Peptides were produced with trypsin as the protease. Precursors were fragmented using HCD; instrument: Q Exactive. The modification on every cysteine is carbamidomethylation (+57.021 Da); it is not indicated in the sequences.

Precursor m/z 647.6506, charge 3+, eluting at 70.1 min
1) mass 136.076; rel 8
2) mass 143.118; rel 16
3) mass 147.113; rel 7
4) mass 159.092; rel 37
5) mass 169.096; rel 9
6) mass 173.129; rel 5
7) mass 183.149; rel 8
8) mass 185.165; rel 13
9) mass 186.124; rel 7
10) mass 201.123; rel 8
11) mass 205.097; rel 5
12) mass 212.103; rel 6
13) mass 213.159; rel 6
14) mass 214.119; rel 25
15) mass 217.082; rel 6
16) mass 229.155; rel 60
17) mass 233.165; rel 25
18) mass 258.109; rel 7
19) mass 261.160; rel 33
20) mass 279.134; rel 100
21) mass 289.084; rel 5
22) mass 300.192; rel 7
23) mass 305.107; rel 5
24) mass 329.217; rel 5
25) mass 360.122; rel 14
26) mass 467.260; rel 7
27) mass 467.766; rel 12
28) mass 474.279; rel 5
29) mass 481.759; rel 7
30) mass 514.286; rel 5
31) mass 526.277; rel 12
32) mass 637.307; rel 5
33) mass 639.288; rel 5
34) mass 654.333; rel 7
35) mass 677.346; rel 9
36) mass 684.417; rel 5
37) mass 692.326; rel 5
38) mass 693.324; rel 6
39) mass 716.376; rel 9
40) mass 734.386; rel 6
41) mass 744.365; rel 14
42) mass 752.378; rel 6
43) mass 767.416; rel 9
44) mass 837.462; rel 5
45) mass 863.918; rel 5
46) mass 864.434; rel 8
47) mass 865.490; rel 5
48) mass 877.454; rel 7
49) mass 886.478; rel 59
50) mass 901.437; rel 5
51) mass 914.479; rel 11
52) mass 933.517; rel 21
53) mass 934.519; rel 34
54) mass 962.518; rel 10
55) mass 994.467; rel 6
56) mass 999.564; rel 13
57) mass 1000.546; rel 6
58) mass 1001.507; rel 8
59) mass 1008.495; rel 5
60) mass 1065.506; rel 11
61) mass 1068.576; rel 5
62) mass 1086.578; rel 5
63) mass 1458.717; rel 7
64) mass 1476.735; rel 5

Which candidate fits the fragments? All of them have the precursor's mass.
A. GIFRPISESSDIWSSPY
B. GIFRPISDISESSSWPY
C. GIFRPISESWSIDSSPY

Pick B, GIFRPISDISESSSWPY.

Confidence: 0.99
Explained peaks:
279.134 → y(2)
886.478 → b(8)
159.092 → W immonium
143.118 → a(2)
999.564 → b(9)
136.076 → Y immonium
1458.717 → b(14)-18
684.417 → b(6)
639.288 → y(5)
1068.576 → b(10)-18
1086.578 → b(10)
1476.735 → b(14)
474.279 → b(4)